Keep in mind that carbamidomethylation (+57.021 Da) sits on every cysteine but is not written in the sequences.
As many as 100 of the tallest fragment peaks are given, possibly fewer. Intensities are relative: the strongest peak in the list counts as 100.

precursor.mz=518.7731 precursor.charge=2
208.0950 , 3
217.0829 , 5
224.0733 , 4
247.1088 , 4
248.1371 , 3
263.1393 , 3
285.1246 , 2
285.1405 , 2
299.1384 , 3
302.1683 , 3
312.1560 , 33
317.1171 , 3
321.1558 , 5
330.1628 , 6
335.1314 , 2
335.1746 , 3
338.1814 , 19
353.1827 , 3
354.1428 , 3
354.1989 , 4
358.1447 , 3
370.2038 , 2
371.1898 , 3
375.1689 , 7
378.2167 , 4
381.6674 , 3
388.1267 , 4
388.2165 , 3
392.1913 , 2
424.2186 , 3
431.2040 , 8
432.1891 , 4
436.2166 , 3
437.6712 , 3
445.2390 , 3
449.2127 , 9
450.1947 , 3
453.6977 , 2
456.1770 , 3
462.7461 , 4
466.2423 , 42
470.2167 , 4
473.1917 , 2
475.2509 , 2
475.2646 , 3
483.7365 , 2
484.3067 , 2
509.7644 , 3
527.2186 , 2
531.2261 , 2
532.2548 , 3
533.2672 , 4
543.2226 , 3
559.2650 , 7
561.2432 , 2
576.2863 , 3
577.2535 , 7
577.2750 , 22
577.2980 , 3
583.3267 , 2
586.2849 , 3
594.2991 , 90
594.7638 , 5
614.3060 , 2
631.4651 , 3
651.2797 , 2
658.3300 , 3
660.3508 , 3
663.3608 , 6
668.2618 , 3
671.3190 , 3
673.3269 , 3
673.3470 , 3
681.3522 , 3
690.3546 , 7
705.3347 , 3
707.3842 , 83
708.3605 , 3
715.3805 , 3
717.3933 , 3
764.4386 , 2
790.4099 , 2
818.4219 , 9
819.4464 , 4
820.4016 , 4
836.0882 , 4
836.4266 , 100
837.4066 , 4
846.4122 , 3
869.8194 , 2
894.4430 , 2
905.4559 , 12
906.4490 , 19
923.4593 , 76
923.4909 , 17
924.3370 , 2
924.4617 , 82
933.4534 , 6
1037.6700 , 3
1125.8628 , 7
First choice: LSELQQYR
Match confidence: very strong
Close rivals: none
Precursor mass error: -3.1 ppm
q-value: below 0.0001
Taxon: Schizosaccharomyces pombe
Measured neutral mass: 1035.532 Da
Ions assigned: 338.1814 -> y2, 466.2423 -> y3, 594.2991 -> y4, 707.3842 -> y5, 354.1989 -> y5^2, 836.4266 -> y6, 923.4593 -> y7, 330.1628 -> b3, 321.1558 -> y2-17, 449.2127 -> y3-17, 576.2863 -> y4-18, 577.2750 -> y4-17, 690.3546 -> y5-17, 818.4219 -> y6-18, 905.4559 -> y7-18, 312.1560 -> b3-18, 681.3522 -> b6-18, 302.1683 -> a3, 509.7644 -> prec-18^2, 217.0829 -> internal SE, 353.1827 -> internal ELQ-18, 371.1898 -> internal ELQ, 924.4617 -> y7 13C

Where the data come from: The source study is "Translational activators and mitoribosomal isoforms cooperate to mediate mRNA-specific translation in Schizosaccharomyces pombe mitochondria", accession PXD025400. The origin of the sample is Schizosaccharomyces pombe 927. The sample: material: mitochondria; extract: anti-cMyc immunoprecipitate. Protease: trypsin. MS/MS acquired on timsTOF Pro.